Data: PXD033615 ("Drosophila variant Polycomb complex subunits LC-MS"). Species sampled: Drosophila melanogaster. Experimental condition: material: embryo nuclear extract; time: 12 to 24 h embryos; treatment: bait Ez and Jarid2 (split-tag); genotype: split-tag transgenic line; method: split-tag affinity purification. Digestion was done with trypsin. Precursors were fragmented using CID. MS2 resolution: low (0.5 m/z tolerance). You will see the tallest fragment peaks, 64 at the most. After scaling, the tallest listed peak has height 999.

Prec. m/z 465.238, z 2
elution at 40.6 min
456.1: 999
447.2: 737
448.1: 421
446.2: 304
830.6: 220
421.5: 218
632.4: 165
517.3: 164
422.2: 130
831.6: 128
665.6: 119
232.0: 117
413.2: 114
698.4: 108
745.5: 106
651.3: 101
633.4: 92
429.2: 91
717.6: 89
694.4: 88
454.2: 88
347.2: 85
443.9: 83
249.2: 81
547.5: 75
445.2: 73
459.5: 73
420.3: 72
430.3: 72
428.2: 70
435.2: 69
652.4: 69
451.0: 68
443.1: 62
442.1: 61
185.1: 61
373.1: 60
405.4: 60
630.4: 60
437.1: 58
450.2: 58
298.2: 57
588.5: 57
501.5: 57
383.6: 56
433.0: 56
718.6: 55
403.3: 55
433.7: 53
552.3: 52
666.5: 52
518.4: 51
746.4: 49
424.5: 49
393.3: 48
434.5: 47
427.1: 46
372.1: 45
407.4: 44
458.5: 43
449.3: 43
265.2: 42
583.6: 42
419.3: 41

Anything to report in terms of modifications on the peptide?
No.

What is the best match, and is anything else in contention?
SPLDAVDGR
Est. probability: 99%

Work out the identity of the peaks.
y2 232.0 | y3 347.2 | y4 446.2 | y5 517.3 | y6 632.4 | y7 745.5 | b2 185.1 | b3 298.2 | b4 413.2 | b7 698.4 | y4-18 428.2 | y4-17 429.2 | parent-18(2+) 456.1 | y5 isotope 518.4 | y7 isotope 746.4

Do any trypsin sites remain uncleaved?
None present.